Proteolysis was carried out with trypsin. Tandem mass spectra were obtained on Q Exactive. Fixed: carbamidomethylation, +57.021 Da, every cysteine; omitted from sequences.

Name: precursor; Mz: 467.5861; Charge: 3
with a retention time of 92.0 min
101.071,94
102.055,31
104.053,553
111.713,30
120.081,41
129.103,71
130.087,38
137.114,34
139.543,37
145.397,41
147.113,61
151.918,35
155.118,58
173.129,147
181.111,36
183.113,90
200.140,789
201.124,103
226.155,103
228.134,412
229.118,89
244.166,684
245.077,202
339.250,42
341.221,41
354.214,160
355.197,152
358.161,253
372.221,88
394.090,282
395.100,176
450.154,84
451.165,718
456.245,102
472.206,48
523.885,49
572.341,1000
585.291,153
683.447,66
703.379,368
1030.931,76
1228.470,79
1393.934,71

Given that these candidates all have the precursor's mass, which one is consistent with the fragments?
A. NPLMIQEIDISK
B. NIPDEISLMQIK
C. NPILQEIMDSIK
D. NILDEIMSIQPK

D. Matched b and y ions by option: 1 for A, 2 for B, 1 for C and 9 for D.

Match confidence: 0.99
Peak labels:
572.341	y(5)
200.140	a(2)
244.166	y(2)
104.053	imm. M
228.134	b(2)
703.379	y(6)
358.161	internal-LDE
245.077	internal-DE
354.214	y(3)-H2O
585.291	b(5)
355.197	y(3)-NH3
173.129	internal-SI-CO
226.155	y(2)-H2O
201.124	internal-SI
456.245	b(4)
101.071	imm. Q
183.113	internal-SI-H2O
229.118	internal-LD
372.221	y(3)
129.103	y(1)-H2O
147.113	y(1)
341.221	b(3)
130.087	y(1)-NH3
102.055	imm. E